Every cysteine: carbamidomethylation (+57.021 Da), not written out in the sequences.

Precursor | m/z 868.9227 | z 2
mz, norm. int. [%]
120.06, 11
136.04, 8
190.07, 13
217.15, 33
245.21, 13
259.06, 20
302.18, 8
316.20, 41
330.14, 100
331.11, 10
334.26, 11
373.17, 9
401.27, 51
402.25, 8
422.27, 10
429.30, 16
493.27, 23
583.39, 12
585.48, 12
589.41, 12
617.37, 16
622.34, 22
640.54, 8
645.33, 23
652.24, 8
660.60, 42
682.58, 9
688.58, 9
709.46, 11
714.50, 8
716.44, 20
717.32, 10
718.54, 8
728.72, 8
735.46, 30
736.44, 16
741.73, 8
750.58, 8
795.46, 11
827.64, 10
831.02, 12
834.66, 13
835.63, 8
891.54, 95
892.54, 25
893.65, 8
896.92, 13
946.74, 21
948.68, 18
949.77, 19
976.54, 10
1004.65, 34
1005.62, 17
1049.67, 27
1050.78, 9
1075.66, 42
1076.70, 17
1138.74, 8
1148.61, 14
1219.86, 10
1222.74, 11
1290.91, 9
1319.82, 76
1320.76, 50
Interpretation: QM(ox)AAPFAIGVLEGCEK
Estimated probability: 0.99
Other candidates: none found
Modifications: oxidation on M2
Chemical formula: C75H121N19O24S2
Calculated mass: 1735.8273 Da
Share of listed intensity explained: 57%
Bond coverage: 8 of 15
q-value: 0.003
Species: Toxoplasma gondii
Order taken from the database: Q1-A4, G9-V10, G13-K16
Marked peaks:
120.06 → imm. F
330.14 → b3-NH3
401.27 → b4-NH3
402.25 → b4-NH3 isotope
493.27 → y4
622.34 → y5
645.33 → b6-NH3
660.60 → y12²⁺
716.44 → b7-NH3
717.32 → b7-NH3 isotope
735.46 → y6
736.44 → y6 isotope
891.54 → y8
892.54 → y8 isotope
1004.65 → y9
1005.62 → y9 isotope
1075.66 → y10
1076.70 → y10 isotope
1222.74 → y11
1319.82 → y12
1320.76 → y12 isotope

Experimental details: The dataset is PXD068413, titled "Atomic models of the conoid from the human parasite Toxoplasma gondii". organism=Toxoplasma gondii. Digestion protease: trypsin. Measurements were performed with Orbitrap Eclipse as the instrument. Fragment tolerance: 0.5 m/z.